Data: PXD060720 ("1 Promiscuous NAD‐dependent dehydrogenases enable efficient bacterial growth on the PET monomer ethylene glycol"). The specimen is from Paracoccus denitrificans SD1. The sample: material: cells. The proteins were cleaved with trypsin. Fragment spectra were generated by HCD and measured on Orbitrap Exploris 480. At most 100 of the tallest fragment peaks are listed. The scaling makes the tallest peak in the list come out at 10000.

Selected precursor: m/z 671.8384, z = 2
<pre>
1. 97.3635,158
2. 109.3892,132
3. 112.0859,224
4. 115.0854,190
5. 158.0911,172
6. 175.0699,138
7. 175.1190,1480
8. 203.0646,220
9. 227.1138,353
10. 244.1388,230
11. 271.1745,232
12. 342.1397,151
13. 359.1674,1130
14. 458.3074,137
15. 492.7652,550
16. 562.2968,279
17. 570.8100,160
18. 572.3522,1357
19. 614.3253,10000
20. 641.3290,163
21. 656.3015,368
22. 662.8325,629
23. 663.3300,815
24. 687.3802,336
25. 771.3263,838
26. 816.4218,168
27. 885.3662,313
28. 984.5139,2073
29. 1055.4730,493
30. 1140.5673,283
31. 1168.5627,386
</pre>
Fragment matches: 112.09 is immonium R-17 | 158.09 is y1-17 | 175.07 is a2 | 175.12 is y1 | 203.06 is b2 | 244.14 is int. SR | 271.17 is y2-17 | 342.14 is b3-17 | 359.17 is b3 | 458.31 is y4 | 492.77 is y9^2 | 562.30 is y10-17^2 | 570.81 is y10^2 | 572.35 is y5 | 614.33 is y11^2 | 656.30 is b6 | 662.83 is prec-18^2 | 663.33 is prec-17^2 | 687.38 is y6 | 771.33 is b7 | 816.42 is y7 | 885.37 is b8 | 984.51 is y9 | 1055.47 is b10 | 1140.57 is a11 | 1168.56 is b11
Best hit: DSRPAEDNVAIR
Match confidence: secure, 99%
Modifications: none | Calculated mass: 1341.6637 Da | Mass error: -1.1 ppm | Explained intensity: 96% | Cleavages seen: 9 of 11 | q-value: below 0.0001 | From protein: Transcriptional repressor NrdR (nrdR, A1B2B8)